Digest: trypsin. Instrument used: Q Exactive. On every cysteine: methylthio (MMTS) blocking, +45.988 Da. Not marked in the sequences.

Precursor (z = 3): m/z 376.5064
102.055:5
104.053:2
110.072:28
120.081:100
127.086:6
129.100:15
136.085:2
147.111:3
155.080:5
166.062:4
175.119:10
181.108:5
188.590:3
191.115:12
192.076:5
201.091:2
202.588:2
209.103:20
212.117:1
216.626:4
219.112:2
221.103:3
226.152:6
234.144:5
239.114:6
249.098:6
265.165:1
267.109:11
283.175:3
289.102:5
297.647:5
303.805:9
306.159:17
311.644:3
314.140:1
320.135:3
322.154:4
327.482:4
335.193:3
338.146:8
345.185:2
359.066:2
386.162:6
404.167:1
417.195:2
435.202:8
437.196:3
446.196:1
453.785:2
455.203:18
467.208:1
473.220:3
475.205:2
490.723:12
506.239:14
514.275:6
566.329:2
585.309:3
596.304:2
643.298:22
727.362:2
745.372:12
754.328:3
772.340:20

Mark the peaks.
102.06 [immonium E], 104.05 [immonium M], 110.07 [immonium H], 120.08 [immonium F], 175.12 [y1], 181.11 [internal-AH-CO], 209.10 [internal-AH], 219.11 [b2], 239.11 [internal-HE-CO], 249.10 [internal-HE-H2O], 267.11 [internal-HE], 303.81 [y7^3], 306.16 [y2], 320.14 [internal-AHE-H2O], 322.15 [y5^2], 327.48 [y8^3], 338.15 [internal-AHE], 404.17 [internal-HEH], 417.20 [y3-H2O], 435.20 [y3], 446.20 [y7-H2O^2], 455.20 [y7^2], 467.21 [b4-H2O], 475.21 [internal-AHEH], 490.72 [y8^2], 506.24 [y4], 643.30 [y5], 754.33 [y6-H2O], 772.34 [y6]

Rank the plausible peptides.
FAHEHAEMR - 99%